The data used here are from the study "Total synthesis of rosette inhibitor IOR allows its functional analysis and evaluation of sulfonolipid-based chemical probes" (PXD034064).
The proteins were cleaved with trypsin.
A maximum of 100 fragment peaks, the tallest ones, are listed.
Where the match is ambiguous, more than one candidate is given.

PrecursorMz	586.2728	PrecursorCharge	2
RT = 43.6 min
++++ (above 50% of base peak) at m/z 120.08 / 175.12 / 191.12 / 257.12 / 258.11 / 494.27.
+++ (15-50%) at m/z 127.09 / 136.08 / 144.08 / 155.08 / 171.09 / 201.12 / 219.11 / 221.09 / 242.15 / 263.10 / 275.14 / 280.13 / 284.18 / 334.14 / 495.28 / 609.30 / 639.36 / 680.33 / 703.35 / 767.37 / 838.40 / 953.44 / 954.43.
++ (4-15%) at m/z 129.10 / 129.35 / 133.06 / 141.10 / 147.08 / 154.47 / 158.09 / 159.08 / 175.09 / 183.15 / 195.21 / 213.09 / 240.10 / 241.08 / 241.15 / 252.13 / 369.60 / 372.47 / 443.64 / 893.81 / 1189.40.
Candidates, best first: {"AFDASADGYVR": "very high"}
Mods: none
Formula: C51H74N14O18
Calculated mass: 1170.5306 Da
Intensity explained: 49%
Cleavages seen: 7 of 10
Observed mass: 1170.531 Da
Order not fixed by the main ion series: A1-F2, G8-V10
Fragment matches: {"y1": 175.12, "y4": 494.27, "y5": 609.30, "y6": 680.33, "y7": 767.37, "y8": 838.40, "y9": 953.44, "b2": 219.11, "b3": 334.14, "y1-NH3": 158.09, "a2": 191.12, "int AS": 159.08, "int GY": 221.09, "int FD": 263.10, "imm F": 120.08, "imm Y": 136.08}